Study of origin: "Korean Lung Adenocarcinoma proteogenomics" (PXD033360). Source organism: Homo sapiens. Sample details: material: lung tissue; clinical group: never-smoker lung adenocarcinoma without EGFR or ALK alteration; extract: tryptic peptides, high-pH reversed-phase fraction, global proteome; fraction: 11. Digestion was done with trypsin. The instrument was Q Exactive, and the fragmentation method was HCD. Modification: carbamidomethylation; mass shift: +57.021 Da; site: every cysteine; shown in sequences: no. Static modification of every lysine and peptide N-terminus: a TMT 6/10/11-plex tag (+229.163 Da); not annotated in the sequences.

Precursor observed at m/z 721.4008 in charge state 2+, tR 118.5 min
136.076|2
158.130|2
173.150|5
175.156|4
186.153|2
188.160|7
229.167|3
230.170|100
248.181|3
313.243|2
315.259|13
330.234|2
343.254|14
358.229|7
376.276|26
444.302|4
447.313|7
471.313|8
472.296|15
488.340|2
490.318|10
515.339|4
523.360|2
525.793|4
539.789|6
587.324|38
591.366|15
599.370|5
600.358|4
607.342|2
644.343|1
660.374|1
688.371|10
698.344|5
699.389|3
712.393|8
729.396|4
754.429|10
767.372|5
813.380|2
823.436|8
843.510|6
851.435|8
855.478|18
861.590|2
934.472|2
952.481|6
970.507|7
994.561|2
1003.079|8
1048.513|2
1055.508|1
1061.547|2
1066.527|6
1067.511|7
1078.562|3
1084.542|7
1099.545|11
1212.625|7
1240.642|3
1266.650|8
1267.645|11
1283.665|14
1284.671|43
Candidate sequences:
* LEDTYTNK (prob. 0.99)
Mods: only the fixed ones | Intensity explained: 60% | Backbone bonds with an ion: 7 of 7 | Species: Homo sapiens | Observed mass: 1440.787 Da | Residues whose order the peaks leave open: none
Matched peaks: 376.28 y1, 490.32 y2, 591.37 y3, 754.43 y4, 855.48 y5, 970.51 y6, 1099.55 y7, 343.25 b1, 472.30 b2, 587.32 b3, 688.37 b4, 851.44 b5, 952.48 b6, 1066.53 b7, 934.47 b6-H2O, 1048.51 b7-H2O, 315.26 a1, 444.30 a2, 660.37 a4, 823.44 a5, 712.39 precursor-H2O(2+), 136.08 imm(Y), 230.17 whole tag